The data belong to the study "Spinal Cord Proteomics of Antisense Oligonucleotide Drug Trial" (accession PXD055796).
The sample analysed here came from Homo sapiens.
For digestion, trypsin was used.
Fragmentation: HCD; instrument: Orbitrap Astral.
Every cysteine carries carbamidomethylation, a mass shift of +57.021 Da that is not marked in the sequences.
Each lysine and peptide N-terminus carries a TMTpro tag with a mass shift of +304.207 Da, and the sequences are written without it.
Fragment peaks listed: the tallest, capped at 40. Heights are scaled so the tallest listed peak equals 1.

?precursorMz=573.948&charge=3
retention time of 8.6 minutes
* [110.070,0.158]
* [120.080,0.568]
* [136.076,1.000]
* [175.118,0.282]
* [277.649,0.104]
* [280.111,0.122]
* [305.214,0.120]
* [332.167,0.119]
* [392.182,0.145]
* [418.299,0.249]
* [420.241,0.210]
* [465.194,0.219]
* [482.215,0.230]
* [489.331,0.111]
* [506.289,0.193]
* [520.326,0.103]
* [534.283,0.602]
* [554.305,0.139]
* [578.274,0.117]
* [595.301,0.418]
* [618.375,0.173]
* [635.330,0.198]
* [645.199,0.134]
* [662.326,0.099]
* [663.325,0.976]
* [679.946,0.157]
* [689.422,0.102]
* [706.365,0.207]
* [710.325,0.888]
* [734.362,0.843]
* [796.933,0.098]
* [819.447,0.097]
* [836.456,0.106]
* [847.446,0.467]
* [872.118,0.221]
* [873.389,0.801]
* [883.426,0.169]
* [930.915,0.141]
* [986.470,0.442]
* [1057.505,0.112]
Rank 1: DNEALYDICFR
Confidence: almost certain, 99%
PTMs: only the fixed ones
Chemical formula: C69[13C]7H115N17[15N]2O24S
Bonds covered: 9 of 10
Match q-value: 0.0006
Observed mass: 1718.822 Da
Peptide ends: one end was not made by the enzyme
Peak identities:
175.12 → y1
482.22 → y3
595.30 → y4
710.33 → y5
873.39 → y6
986.47 → y7
1057.51 → y8
420.24 → b1
534.28 → b2
663.33 → b3
734.36 → b4
847.45 → b5
465.19 → y3-NH3
578.27 → y4-NH3
506.29 → a2
635.33 → a3
706.37 → a4
819.45 → a5
392.18 → internal-LYD
120.08 → immonium F
136.08 → immonium Y
305.21 → cleaved tag